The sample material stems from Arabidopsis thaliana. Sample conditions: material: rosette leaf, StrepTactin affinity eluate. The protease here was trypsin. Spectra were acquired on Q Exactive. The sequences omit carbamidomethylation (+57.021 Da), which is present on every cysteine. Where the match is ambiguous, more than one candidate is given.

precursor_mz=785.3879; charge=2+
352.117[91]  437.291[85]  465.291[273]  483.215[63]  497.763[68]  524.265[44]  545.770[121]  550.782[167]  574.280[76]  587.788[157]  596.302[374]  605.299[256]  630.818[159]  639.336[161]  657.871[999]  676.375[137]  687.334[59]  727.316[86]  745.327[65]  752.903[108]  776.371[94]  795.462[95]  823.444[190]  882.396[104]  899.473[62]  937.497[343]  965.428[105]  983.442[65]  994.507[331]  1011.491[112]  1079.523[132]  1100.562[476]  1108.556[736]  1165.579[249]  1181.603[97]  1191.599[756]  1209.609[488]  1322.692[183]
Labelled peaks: 465.291 (b4) | 676.375 (b6) | 823.444 (b7) | 937.497 (b8) | 994.507 (b9) | 497.763 (b9++) | 1108.556 (b10) | 1209.609 (b11) | 605.299 (b11++) | 1322.692 (b12) | 545.770 (b10-H2O++) | 1191.599 (b11-H2O) | 596.302 (b11-H2O++) | 437.291 (a4) | 1181.603 (a11) | 776.371 (precursor-H2O++)
Proposed sequence: IITHPNFNGNTLDN
Match probability: 99%
Modified residues: none; Chemical formula: C68H104N20O23; Monoisotopic mass: 1568.7583 Da; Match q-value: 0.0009; Protein match: Trypsin (P00761); Measured neutral mass: 1568.761 Da; Termini: one end was not made by the enzyme; Order not fixed by the main ion series: I1-H4, P5-N6, D13-N14